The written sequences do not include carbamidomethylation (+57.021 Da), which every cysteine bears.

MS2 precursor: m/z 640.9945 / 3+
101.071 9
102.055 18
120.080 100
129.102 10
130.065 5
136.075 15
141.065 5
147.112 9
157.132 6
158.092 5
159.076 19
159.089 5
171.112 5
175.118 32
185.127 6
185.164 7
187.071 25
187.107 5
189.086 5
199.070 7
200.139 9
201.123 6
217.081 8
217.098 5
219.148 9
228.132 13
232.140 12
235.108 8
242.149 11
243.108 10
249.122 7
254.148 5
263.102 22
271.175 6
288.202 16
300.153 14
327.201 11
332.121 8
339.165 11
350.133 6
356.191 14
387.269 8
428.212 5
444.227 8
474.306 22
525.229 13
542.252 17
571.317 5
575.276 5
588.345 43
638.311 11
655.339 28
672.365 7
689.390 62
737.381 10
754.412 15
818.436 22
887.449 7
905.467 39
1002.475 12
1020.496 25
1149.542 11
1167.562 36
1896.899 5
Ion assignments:
175.12  y1+ +R
288.20  y2+ +L
387.27  y3+ +V
474.31  y4+ +S
588.35  y5+ +N
689.39  y6+ +T
818.44  y7+ +E
905.47  y8+ +S
1020.50  y9+ +D
1167.56  y10+ +F
187.07  b2+ +DA
300.15  b3+ +L
428.21  b4+ +Q
542.25  b5+ +N
655.34  b6+ +L
754.41  b7+ +V
158.09  y1-NH3+
271.18  y2-NH3+
571.32  y5-NH3+
672.37  y6-NH3+
887.45  y8-H2O+
444.23  y8-H2O++
1002.48  y9-H2O+
1149.54  y10-H2O+
575.28  y10-H2O++
525.23  b5-NH3+
638.31  b6-NH3+
737.38  b7-NH3+
159.08  a2+
157.13  internal AL-CO
185.13  internal AL
187.11  internal SV
189.09  internal SE-CO
199.07  internal SE-H2O
200.14  internal NL-CO
217.08  internal SE
228.13  internal NL
235.11  internal FD-CO
242.15  internal LQ
243.11  internal QN
263.10  internal FD
327.20  internal NLV
332.12  internal FDS-H2O
350.13  internal FDS
356.19  internal LQN
101.07  Q immonium
102.06  E immonium
120.08  F immonium
Likeliest peptide: DALQNLVFDSETNSVLR (confidence 0.99)
Error: +1.5 ppm
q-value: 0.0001
Measured neutral mass: 1919.962 Da
Order not shown by the fragments: D1-A2

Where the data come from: Organism: Marchantia polymorpha. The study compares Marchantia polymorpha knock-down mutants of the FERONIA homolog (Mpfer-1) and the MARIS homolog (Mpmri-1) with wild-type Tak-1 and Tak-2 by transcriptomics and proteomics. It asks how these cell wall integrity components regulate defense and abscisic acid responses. Sample conditions: run type: fraction series; material: thallus with rhizoids; pooled conditions: Tak-1, Tak-2, Mpfer-1, Mpmri-1; extract: strong cation exchange fractionation; fraction: SCX fraction 7. Proteolysis: trypsin. MS2 spectra: HCD, acquired on Q Exactive Plus.